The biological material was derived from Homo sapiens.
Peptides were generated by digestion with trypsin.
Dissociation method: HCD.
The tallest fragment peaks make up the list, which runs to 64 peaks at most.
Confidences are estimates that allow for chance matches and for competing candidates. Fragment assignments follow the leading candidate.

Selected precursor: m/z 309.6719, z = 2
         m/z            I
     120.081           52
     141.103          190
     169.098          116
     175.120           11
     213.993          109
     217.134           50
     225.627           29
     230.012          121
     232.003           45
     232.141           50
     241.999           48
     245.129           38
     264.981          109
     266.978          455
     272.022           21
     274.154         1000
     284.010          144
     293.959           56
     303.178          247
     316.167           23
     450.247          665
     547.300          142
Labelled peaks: y1 +R 175.120, y2 +G 232.141, y3 +A 303.178, y4 +F 450.247, y4^2+ 225.627, y5 +P 547.300, y5^2+ 274.154, b2 +AP 169.098, b3 +F 316.167, a2 141.103, int(PF-28) 217.134, int(PF) 245.129, immonium F 120.081
Ranking: {"APFAGR": 0.99}
Mods: none
Molecular formula: C28H43N9O7
Intensity explained: 70%
Bonds covered: 5 of 5
Source protein: Exosome complex component MTR3 (EXOSC6, Q5RKV6)
Residues: 103-108
Organism: Homo sapiens
Precursor neutral mass: 617.329 Da
Order taken from the database: none